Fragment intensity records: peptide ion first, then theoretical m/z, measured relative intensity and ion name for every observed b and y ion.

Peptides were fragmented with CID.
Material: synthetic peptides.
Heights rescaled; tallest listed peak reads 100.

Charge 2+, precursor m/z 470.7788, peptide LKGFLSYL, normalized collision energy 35
827.47 : 9 [y7]
809.46 : 100 [b7]
699.37 : 35 [y6]
646.39 : 45 [b6]
642.35 : 2 [y5]
559.36 : 64 [b5]
495.28 : 24 [y4]
446.28 : 26 [b4]
414.24 : 8 [y7++]
405.23 : 39 [b7++]
382.20 : 41 [y3]
323.70 : 1 [b6++]
299.21 : 2 [b3]
295.17 : 48 [y2]
242.19 : 23 [b2]

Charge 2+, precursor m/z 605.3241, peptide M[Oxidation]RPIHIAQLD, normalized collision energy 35
963.52 : 2 [b8]
906.50 : 4 [y8]
835.46 : 17 [b7]
764.42 : 19 [b6]
696.37 : 5 [y6]
651.34 : 9 [b5]
559.31 : 7 [y5]
538.81 : 74 [b9++]
531.81 : 2 [y9++]
514.28 : 6 [b4]
482.26 : 100 [b8++]
446.22 : 4 [y4]
418.23 : 14 [b7++]
382.72 : 8 [b6++]
375.19 : 3 [y3]
326.17 : 5 [b5++]
304.14 : 2 [b2]
247.13 : 2 [y2]

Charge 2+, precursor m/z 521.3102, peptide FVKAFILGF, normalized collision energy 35
894.54 : 3 [y8]
876.53 : 41 [b8]
819.51 : 100 [b7]
795.48 : 100 [y7]
706.43 : 49 [b6]
667.38 : 12 [y6]
596.34 : 8 [y5]
593.34 : 20 [b5]
449.28 : 19 [y4]
447.78 : 4 [y8++]
446.28 : 10 [b4]
438.77 : 15 [b8++]
410.26 : 6 [b7++]
375.24 : 7 [b3]
336.19 : 35 [y3]
247.14 : 34 [b2]
223.64 : 9 [b4++]
223.11 : 64 [y2]
166.09 : 25 [y1]

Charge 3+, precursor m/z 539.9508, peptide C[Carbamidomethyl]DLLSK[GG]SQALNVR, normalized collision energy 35
918.43 : 3 [b7]
831.40 : 5 [b6]
787.44 : 11 [y7]
729.41 : 15 [y12++]
722.37 : 5 [b12++]
700.41 : 16 [y6]
672.83 : 21 [b11++]
671.89 : 24 [y11++]
615.35 : 31 [y10++]
589.27 : 11 [b5]
572.35 : 100 [y5]
559.27 : 44 [b9++]
523.75 : 31 [b8++]
515.29 : 27 [y8++]
502.23 : 51 [b4]
501.31 : 59 [y4]
459.72 : 26 [b7++]
416.21 : 7 [b6++]
394.22 : 11 [y7++]
389.15 : 43 [b3]
388.23 : 27 [y3]
350.71 : 4 [y6++]
286.68 : 2 [y5++]
276.06 : 12 [b2]
274.19 : 5 [y2]
251.16 : 3 [y4++]
175.12 : 6 [y1]

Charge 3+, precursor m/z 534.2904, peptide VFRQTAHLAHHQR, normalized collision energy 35
1161.63 : 3 [b10]
1024.57 : 14 [b9]
953.53 : 3 [b8]
898.48 : 5 [y7]
840.45 : 21 [b7]
761.42 : 34 [y6]
751.40 : 4 [y12++]
713.88 : 16 [b12++]
703.39 : 34 [b6]
677.86 : 3 [y11++]
649.85 : 45 [b11++]
648.33 : 100 [y5]
632.35 : 10 [b5]
581.32 : 19 [b10++]
577.30 : 89 [y4]
512.79 : 86 [b9++]
485.26 : 4 [y8++]
477.27 : 86 [b8++]
449.74 : 14 [y7++]
440.24 : 58 [y3]
420.73 : 88 [b7++]
403.25 : 3 [b3]
381.21 : 22 [y6++]
352.20 : 5 [b6++]
324.67 : 4 [y5++]
303.18 : 15 [y2]
289.15 : 25 [y4++]
266.16 : 1 [b4++]
220.62 : 5 [y3++]
175.12 : 14 [y1]

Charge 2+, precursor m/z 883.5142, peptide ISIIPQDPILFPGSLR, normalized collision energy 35
1339.74 : 71 [y12]
1242.68 : 1 [y11]
1237.72 : 9 [b11]
1114.63 : 7 [y10]
1090.65 : 7 [b10]
999.60 : 22 [y9]
977.57 : 2 [b9]
789.46 : 5 [y7]
783.46 : 2 [y14++]
767.43 : 6 [b7]
726.91 : 16 [y13++]
676.38 : 16 [y6]
670.37 : 100 [y12++]
529.31 : 24 [y5]
427.29 : 9 [b4]
314.21 : 5 [b3]

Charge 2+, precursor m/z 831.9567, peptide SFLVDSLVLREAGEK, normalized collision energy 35
1516.80 : 38 [b14]
1428.81 : 9 [y13]
1387.76 : 11 [b13]
1330.74 : 32 [b12]
1315.72 : 33 [y12]
1259.70 : 37 [b11]
1216.65 : 82 [y11]
1130.66 : 23 [b10]
1101.63 : 100 [y10]
1014.59 : 33 [y9]
974.56 : 5 [b9]
901.51 : 65 [y8]
861.47 : 6 [b8]
802.44 : 65 [y7]
788.44 : 10 [y14++]
762.40 : 11 [b7]
758.90 : 4 [b14++]
714.91 : 55 [y13++]
694.38 : 2 [b13++]
689.36 : 57 [y6]
658.36 : 30 [y12++]
649.32 : 9 [b6]
630.35 : 6 [b11++]
608.83 : 15 [y11++]
562.29 : 12 [b5]
551.32 : 39 [y10++]
533.26 : 15 [y5]
507.80 : 1 [y9++]
451.26 : 1 [y8++]
447.26 : 6 [b4]
404.21 : 29 [y4]
401.72 : 2 [y7++]
348.19 : 33 [b3]
333.18 : 18 [y3]
276.16 : 2 [y2]
235.11 : 6 [b2]

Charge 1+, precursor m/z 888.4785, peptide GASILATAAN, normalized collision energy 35
760.42 : 2 [y8]
756.43 : 100 [b9]
685.39 : 62 [b8]
614.35 : 11 [b7]
560.30 : 9 [y6]
513.30 : 13 [b6]
447.22 : 4 [y5]
442.27 : 7 [b5]
376.18 : 4 [y4]

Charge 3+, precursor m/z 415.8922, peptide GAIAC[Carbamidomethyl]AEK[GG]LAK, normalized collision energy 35
1004.52 : 1 [y8]
933.48 : 1 [y7]
773.45 : 2 [y6]
573.37 : 1 [y4]
559.31 : 100 [y9++]
550.28 : 2 [b10++]
502.76 : 54 [y8++]
467.24 : 12 [y7++]
458.22 : 1 [b8++]
387.23 : 2 [y6++]
331.23 : 1 [y3]
313.19 : 2 [b4]
242.15 : 6 [b3]
218.15 : 1 [y2]
129.07 : 5 [b2]

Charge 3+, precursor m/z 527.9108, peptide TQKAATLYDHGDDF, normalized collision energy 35
981.39 : 1 [y8]
868.31 : 13 [y7]
714.41 : 4 [b7]
708.82 : 100 [b13++]
705.25 : 5 [y6]
676.81 : 10 [y12++]
651.31 : 18 [b12++]
612.76 : 1 [y11++]
601.33 : 4 [b6]
565.29 : 2 [b10++]
500.28 : 6 [b5]
496.76 : 3 [b9++]
491.20 : 4 [y8++]
439.24 : 2 [b8++]
434.66 : 7 [y7++]
358.21 : 7 [b3]
301.17 : 2 [b6++]
281.11 : 4 [y2]
230.11 : 2 [b2]
166.09 : 5 [y1]

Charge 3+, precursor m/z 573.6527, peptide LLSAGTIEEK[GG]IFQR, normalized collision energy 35
805.47 : 2 [y5]
803.43 : 13 [y13++]
785.44 : 2 [b8]
772.92 : 1 [b13++]
746.89 : 100 [y12++]
708.89 : 1 [b12++]
703.38 : 9 [y11++]
667.86 : 17 [y10++]
656.40 : 2 [b7]
639.35 : 6 [y9++]
635.36 : 2 [b11++]
588.82 : 2 [y8++]
563.33 : 9 [y4]
543.31 : 2 [b6]
532.28 : 3 [y7++]
467.76 : 3 [y6++]
450.25 : 15 [y3]
442.27 : 1 [b5]
403.24 : 4 [y5++]
385.24 : 2 [b4]
314.21 : 2 [b3]
303.18 : 3 [y2]
227.18 : 13 [b2]
175.12 : 2 [y1]

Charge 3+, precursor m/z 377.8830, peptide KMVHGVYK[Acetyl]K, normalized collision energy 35
815.42 : 2 [b7]
773.43 : 2 [y6]
636.37 : 27 [y5]
579.35 : 8 [y4]
553.29 : 3 [b5]
502.27 : 100 [y8++]
496.27 : 9 [b4]
493.27 : 14 [b8++]
480.28 : 73 [y3]
436.75 : 32 [y7++]
408.22 : 3 [b7++]
387.22 : 14 [y6++]
359.21 : 11 [b3]
326.68 : 9 [b6++]
318.69 : 12 [y5++]
317.22 : 7 [y2]
290.18 : 2 [y4++]
277.15 : 7 [b5++]
260.14 : 2 [b2]
248.64 : 12 [b4++]
240.64 : 27 [y3++]
147.11 : 6 [y1]